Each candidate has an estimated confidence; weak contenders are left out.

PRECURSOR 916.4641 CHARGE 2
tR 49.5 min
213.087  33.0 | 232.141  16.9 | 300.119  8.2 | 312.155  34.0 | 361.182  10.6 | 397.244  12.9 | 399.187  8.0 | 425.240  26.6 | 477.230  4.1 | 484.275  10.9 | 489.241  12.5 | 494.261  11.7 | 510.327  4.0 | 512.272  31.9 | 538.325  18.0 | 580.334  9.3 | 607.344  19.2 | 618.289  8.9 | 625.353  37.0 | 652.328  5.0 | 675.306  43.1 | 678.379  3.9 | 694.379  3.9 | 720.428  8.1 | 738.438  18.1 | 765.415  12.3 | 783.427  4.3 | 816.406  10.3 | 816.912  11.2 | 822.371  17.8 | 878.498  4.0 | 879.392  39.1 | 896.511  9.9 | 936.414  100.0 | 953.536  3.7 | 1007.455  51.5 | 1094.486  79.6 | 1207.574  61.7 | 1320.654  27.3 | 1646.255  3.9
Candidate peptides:
#1 LSPDVILSAGGFGEQEGR (confident)
Calculated mass: 1830.9112 Da
Explained intensity: 93%
From protein: tRNA wybutosine-synthesizing protein 4 (LCMT2, O60294)
Assignments:
int(PD) 213.087
y2 232.141
int(SPD) 300.119
int(PDV) 312.155
y3 361.182
int(SPDV) 399.187
int(PDVI) 425.240
a5 484.275
y4 489.241
b5-H2O 494.261
b5 512.272
int(PDVIL) 538.325
b6-H2O 607.344
y5 618.289
b6 625.353
y13-NH3(2+) 652.328
y6 675.306
b7-H2O 720.428
b7 738.438
y16(2+) 816.406
y16(2+) iso1 816.912
y7 822.371
b9-H2O 878.498
y8 879.392
b9 896.511
y9 936.414
b10 953.536
y10 1007.455
y11 1094.486
y12 1207.574
y13 1320.654

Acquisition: Taxonomy: Homo sapiens. Fragmentation = HCD.